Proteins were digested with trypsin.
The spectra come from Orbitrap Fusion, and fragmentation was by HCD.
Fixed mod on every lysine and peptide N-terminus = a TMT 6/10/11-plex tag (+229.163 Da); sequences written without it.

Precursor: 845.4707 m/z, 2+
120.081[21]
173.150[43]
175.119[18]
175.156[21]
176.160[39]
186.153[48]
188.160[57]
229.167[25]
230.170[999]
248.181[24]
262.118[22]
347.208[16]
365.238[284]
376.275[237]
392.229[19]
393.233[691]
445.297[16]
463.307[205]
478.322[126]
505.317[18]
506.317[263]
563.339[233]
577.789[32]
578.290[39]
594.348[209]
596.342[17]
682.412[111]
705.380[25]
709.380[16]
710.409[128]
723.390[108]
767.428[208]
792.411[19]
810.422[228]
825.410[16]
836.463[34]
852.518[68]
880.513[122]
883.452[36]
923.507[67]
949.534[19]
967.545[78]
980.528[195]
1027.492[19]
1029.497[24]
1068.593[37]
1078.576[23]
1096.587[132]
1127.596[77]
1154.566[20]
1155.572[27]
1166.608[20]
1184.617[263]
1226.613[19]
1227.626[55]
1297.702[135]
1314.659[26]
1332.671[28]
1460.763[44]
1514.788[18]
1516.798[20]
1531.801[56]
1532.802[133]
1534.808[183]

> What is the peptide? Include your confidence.
YIGFGLSEMSK
Probability correct: 99%

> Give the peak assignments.
* 120.08 = imm F
* 230.17 = tag ion
* 262.12 = internal GFG
* 365.24 = a1
* 376.28 = y1
* 393.23 = b1
* 445.30 = y2-H2O
* 463.31 = y2
* 478.32 = a2
* 506.32 = b2
* 563.34 = b3
* 594.35 = y3
* 682.41 = a4
* 705.38 = y4-H2O
* 710.41 = b4
* 723.39 = y4
* 767.43 = b5
* 792.41 = y5-H2O
* 810.42 = y5
* 836.46 = precursor-H2O²⁺
* 852.52 = a6
* 880.51 = b6
* 923.51 = y6
* 949.53 = b7-H2O
* 967.55 = b7
* 980.53 = y7
* 1068.59 = a8
* 1078.58 = b8-H2O
* 1096.59 = b8
* 1127.60 = y8
* 1166.61 = y9-H2O
* 1184.62 = y9
* 1227.63 = b9
* 1297.70 = y10
* 1314.66 = b10

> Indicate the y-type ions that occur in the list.
y1, y2, y3, y4, y5, y6, y7, y8, y9 and y10.